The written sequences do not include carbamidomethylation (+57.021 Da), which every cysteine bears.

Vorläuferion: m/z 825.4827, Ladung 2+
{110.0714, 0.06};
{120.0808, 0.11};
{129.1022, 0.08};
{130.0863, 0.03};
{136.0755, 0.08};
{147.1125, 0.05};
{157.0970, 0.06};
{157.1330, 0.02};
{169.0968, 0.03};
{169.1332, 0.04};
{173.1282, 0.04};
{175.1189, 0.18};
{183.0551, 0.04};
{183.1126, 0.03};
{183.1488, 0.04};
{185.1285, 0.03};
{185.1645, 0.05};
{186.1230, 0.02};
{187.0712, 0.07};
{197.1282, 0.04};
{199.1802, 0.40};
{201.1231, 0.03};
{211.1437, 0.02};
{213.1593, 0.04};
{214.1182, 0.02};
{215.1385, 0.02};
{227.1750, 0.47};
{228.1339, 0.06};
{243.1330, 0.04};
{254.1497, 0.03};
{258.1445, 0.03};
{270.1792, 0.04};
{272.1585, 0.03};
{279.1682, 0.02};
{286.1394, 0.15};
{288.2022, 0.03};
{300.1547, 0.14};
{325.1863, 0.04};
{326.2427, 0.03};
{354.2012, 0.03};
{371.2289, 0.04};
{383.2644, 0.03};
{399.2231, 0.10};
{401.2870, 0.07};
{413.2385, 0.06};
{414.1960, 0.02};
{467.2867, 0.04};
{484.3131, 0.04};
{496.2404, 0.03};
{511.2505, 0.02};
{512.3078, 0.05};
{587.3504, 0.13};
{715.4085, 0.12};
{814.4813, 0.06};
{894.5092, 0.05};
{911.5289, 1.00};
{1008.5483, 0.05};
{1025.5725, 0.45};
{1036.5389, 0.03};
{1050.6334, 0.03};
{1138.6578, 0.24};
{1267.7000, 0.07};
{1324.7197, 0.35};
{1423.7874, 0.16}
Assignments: 175.1189 -> y1 +R | 288.2022 -> y2 +I | 401.2870 -> y3 +L | 587.3504 -> y5 +GE | 715.4085 -> y6 +Q | 814.4813 -> y7 +V | 911.5289 -> y8 +P | 1025.5725 -> y9 +N | 1138.6578 -> y10 +L | 1267.7000 -> y11 +E | 1324.7197 -> y12 +G | 1423.7874 -> y13 +V | 227.1750 -> b2 +LL | 326.2427 -> b3 +V | 383.2644 -> b4 +G | 512.3078 -> b5 +E | 894.5092 -> y8-NH3 | 1008.5483 -> y9-NH3 | 199.1802 -> a2 | 484.3131 -> a5 | 129.1022 -> int. VG-CO | 157.0970 -> int. VG | 169.1332 -> int. PV-CO | 185.1645 -> int. LV-CO | 187.0712 -> int. GE | 197.1282 -> int. PV | 213.1593 -> int. LV | 215.1385 -> int. EL-CO | 228.1339 -> int. LN | 243.1330 -> int. EL | 270.1792 -> int. LVG | 286.1394 -> int. VGE | 300.1547 -> int. GEL | 325.1863 -> int. LNP | 399.2231 -> int. LVGE | 413.2385 -> int. GELI | 414.1960 -> int. GELN | 511.2505 -> int. PVQGE
Interpretation: LLVGELNPVQGELIR (prob. 99%)
Mods: none | Elemental formula: C74H128N20O22 | Calculated monoisotopic mass: 1648.9512 Da | Error: -0.2 ppm | Share of listed intensity explained: 84% | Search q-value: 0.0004 | Observed mass: 1648.951 Da

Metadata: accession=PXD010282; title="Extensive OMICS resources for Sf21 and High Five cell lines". Species in the dataset: Spodoptera frugiperda and Trichoplusia ni. Experimental condition: strain: Sf21; material: cells; extract: tryptic peptides, high pH reversed-phase prefractionated; method: MaxQuant Andromeda peak list, HCD FTMS. Proteolysis: trypsin. Processing: isotope clusters collapsed and converted to charge 1; other peaks left as measured.